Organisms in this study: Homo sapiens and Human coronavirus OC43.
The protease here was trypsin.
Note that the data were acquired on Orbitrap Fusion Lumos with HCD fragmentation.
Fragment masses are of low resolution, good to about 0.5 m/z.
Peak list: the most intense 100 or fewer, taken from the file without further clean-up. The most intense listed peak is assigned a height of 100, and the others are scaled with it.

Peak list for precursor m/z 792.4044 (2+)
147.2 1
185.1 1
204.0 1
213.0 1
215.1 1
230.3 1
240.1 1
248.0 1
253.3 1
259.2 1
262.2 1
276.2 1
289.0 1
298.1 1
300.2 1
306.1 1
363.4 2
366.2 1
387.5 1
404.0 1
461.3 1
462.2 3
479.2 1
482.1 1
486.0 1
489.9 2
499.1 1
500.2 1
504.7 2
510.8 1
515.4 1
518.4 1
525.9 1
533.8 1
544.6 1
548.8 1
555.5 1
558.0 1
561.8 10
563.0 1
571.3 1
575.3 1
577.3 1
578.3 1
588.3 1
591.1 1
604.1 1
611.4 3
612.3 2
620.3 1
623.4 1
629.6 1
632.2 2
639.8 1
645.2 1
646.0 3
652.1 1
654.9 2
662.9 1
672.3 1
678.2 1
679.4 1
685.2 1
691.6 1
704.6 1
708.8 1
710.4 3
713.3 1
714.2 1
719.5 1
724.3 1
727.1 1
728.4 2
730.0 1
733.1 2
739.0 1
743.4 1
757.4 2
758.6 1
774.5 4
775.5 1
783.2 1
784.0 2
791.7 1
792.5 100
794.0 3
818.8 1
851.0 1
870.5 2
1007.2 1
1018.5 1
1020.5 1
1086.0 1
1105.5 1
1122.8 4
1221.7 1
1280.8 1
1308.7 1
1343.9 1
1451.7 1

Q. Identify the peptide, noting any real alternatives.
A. RLTEQELHDVSEK (confident)

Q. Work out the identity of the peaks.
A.
mz,ion
147.2,y1
253.3,b2-NH3
259.2,y2-NH3
276.2,y2
363.4,y3
462.2,y4
561.8,b9++
577.3,y5
611.4,b5-NH3
646.0,b11-H2O++
654.9,b11++
719.5,b12++
757.4,b6
758.6,b6 iso1
783.2,prec-H2O++
870.5,b7
1105.5,b9-NH3
1122.8,b9
1221.7,b10
1280.8,a11
1308.7,b11